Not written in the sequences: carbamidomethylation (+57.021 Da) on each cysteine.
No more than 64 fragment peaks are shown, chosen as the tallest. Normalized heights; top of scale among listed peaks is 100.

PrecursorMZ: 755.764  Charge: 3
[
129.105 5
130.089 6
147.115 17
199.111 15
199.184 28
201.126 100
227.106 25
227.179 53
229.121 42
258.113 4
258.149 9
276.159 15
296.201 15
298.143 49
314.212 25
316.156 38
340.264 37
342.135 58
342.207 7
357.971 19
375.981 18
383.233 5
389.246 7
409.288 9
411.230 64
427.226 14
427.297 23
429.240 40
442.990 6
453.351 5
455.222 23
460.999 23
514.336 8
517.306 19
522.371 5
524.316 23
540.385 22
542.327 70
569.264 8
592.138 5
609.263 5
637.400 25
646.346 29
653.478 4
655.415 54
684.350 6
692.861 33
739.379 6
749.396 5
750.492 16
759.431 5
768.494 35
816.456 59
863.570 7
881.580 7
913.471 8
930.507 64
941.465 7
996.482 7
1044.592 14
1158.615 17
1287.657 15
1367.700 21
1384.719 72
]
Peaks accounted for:
y1: 147.115
y2: 276.159
y3: 389.246
y4: 517.306
y5: 646.346
y6: 759.431
y7: 816.456
y8: 930.507
y10: 1158.615
y11: 1287.657
y12: 1384.719
y12(2+): 692.861
y13(2+): 749.396
b2: 229.121
b3: 316.156
b4: 429.240
b5: 542.327
b6: 655.415
b7: 768.494
b8: 881.580
y1-H2O: 129.105
y1-NH3: 130.089
y2-H2O: 258.149
y8-NH3: 913.471
y12-NH3: 1367.700
y12-NH3(2+): 684.350
b3-H2O: 298.143
b4-H2O: 411.230
b5-H2O: 524.316
b6-H2O: 637.400
b7-H2O: 750.492
b8-H2O: 863.570
a2: 201.126
int(PE-CO): 199.111
int(LL-CO): 199.184
int(PE): 227.106
int(LL): 227.179
int(EQ): 258.113
int(LSL-H2O): 296.201
int(LSL): 314.212
int(LLI): 340.264
int(PED): 342.135
int(LSLL): 427.297
int(LLIL): 453.351
int(LPED): 455.222
int(PEDIN): 569.264
Possible sequences:
#1 DLSLLILLPEDINGLEQLEK - 99%
Modifications: none
Molecular formula: C102H173N23O34
Monoisotopic mass: 2264.2515 Da
Explained intensity: 88%
From protein: Serpin B10 (SERPINB10, P48595)
Residues: 247-266
Organism: Homo sapiens

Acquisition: The sample was prepared from Homo sapiens. The sample was digested using trypsin. MS2 fragmentation method: HCD.